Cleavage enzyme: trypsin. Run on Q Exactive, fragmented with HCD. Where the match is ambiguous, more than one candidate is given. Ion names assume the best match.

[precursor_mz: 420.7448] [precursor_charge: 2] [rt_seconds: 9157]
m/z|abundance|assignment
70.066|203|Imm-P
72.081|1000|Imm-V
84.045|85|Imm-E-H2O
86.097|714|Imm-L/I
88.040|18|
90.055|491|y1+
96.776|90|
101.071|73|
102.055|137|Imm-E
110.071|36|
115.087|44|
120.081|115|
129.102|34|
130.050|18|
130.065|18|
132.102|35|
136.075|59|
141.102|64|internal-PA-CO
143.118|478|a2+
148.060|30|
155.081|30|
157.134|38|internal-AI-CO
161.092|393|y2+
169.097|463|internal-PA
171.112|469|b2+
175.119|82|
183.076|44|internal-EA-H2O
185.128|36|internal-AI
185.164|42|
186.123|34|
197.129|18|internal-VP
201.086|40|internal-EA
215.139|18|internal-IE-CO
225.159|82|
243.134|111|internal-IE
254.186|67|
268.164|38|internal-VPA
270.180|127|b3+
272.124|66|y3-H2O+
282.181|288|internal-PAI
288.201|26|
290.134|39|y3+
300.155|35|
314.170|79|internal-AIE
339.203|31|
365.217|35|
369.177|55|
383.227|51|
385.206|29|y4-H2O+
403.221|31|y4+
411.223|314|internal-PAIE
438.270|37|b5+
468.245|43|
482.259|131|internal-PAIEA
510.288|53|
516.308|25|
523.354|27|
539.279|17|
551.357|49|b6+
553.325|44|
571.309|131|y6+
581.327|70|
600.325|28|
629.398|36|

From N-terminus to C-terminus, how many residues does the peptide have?
Peptide length = 9 residues.

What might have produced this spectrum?
  GLVPAIEAA: 0.99

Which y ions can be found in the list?
y1, y2, y3, y4 and y6.

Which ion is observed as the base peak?
The signal at m/z 72.081 corresponds to Imm-V, namely the immonium ion of valine.